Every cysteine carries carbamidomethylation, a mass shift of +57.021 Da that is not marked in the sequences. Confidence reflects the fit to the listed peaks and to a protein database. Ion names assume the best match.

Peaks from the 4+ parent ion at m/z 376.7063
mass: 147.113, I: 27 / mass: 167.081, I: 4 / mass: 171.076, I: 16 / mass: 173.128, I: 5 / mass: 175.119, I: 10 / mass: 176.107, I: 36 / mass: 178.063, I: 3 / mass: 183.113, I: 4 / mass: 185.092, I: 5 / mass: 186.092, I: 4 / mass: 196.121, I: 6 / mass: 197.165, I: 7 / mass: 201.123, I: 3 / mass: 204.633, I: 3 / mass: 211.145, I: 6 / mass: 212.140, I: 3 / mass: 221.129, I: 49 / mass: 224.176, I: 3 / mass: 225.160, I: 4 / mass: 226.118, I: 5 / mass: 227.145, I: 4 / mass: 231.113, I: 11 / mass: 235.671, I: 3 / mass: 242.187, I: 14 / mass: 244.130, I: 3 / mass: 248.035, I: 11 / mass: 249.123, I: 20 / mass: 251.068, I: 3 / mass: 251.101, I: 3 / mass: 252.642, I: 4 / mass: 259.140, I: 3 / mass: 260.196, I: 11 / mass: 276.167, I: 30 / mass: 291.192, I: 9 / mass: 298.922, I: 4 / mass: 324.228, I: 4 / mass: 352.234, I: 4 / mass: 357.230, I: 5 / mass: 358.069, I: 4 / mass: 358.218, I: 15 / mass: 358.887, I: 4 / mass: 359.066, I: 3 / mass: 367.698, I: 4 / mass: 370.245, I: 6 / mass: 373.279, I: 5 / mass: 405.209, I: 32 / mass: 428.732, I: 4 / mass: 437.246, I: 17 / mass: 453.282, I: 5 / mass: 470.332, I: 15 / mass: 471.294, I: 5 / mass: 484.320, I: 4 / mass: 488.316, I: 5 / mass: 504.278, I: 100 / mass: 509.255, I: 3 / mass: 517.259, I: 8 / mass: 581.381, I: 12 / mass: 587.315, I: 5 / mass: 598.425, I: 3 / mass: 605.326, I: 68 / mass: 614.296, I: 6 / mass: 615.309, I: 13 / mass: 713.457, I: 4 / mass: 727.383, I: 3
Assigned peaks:
147.113	y1
260.196	y2
373.279	y3
470.332	y4
235.671	y4²⁺
598.425	y5
713.457	y6
357.230	y6²⁺
437.246	y7²⁺
517.259	y8²⁺
242.187	b2
370.245	b3
471.294	b4
428.732	y7-NH3²⁺
224.176	b2-H2O
225.160	b2-NH3
352.234	b3-H2O
453.282	b4-H2O
227.145	b4-H2O²⁺
614.296	b5-NH3
324.228	int(PLL)
Best candidate: KLQTCCDKPLLK, 99%
Calculated mass: 1502.7949 Da; Bond coverage: 10 of 11; Protein match: Albumin (Alb, P07724); Species: Mus musculus; Precursor neutral mass: 1502.796 Da; Termini: one end was not made by the enzyme

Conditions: organism=Mus musculus. Conditions of this sample: genotype: wild type; material: platelet releasate; treatment: thrombin 0.5 U/ml; time: 5 min; sex: male. The enzyme used for digestion was trypsin. Acquisition: HCD on Q Exactive HF.